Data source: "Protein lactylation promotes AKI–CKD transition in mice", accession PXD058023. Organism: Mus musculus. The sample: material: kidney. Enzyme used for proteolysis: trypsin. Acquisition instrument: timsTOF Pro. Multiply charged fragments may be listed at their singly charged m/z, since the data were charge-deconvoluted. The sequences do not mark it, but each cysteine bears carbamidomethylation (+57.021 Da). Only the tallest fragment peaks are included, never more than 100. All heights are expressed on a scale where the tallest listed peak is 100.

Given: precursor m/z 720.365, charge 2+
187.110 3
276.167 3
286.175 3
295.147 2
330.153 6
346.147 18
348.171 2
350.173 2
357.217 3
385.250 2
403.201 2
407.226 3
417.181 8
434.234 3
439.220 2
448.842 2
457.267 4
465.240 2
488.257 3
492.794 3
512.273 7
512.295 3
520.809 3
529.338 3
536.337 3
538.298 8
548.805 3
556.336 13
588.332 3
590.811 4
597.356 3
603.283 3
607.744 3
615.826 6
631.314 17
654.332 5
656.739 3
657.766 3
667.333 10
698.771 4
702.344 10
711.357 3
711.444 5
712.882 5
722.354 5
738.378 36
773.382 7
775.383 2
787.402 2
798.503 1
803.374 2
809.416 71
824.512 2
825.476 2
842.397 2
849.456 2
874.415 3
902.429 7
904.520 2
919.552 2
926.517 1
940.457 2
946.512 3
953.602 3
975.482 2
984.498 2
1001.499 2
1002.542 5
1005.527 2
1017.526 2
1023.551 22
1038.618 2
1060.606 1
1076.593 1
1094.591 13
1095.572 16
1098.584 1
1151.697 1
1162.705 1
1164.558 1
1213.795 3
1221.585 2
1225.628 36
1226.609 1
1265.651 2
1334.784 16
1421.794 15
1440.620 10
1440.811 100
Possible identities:
1) DVMAK[hydroxyisobutyryl]AAEVYTR - 0.90
Modified residues: hydroxyisobutyrylation on K5
Elemental formula: C62H102N16O21S
Share of listed intensity explained: 48%
Protein: Hepatoma-derived growth factor-related protein 2 (Hdgfl2, Q3UMU9)
Residues: 530-541
Peak annotations: {"a2": 187.110, "y2": 276.167, "AK[hydroxyisobutyryl] internal": 286.175, "b3": 346.147, "b4": 417.181, "MAK[hydroxyisobutyryl]A internal": 488.257, "y8²⁺": 512.273, "y4": 538.298, "b5": 631.314, "y11-NH3²⁺": 654.332, "y5": 667.333, "b6": 702.344, "p-H2O²⁺": 711.357, "y6": 738.378, "b7": 773.382, "y7": 809.416, "b8": 902.429, "b9": 1001.499, "y8-H2O": 1005.527, "y8": 1023.551, "y9": 1094.591, "b10": 1164.558, "y10": 1225.628}